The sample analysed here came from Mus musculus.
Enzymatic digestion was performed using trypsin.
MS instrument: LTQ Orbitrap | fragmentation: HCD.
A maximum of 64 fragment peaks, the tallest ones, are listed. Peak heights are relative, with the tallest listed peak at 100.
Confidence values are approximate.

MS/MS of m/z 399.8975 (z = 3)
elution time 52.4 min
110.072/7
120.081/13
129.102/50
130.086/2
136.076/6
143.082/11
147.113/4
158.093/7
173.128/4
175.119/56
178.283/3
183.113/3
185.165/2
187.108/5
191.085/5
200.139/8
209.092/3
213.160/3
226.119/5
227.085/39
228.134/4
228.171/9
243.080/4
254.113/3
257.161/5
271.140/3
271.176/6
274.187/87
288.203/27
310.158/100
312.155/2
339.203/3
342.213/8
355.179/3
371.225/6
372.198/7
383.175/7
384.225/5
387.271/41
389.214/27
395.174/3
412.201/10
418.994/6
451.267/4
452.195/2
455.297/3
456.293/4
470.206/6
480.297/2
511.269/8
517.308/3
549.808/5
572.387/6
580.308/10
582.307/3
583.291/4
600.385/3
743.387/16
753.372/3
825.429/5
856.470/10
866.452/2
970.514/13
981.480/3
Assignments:
m/z 175.119: y1
m/z 274.187: y2
m/z 389.214: y3
m/z 743.387: y4
m/z 372.198: y4^2
m/z 856.470: y5
m/z 970.514: y6
m/z 549.808: y7^2
m/z 228.171: b2
m/z 342.213: b3
m/z 455.297: b4
m/z 158.093: y1-NH3
m/z 257.161: y2-NH3
m/z 582.307: internal NLK(+226.08)
m/z 583.291: internal LK(+226.08)D
Suggested sequence: VKNLK(+226.08)DVR - high, 90%
Mods: biotinylation on K5
Precursor mass error: +0.6 ppm
Intensity explained: 36%
Bonds covered: 7 of 7
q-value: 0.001
From protein: Cell division cycle-associated protein 7 (Cdca7, Q9D0M2)
Observed mass: 1196.671 Da
Residues whose order the peaks leave open: none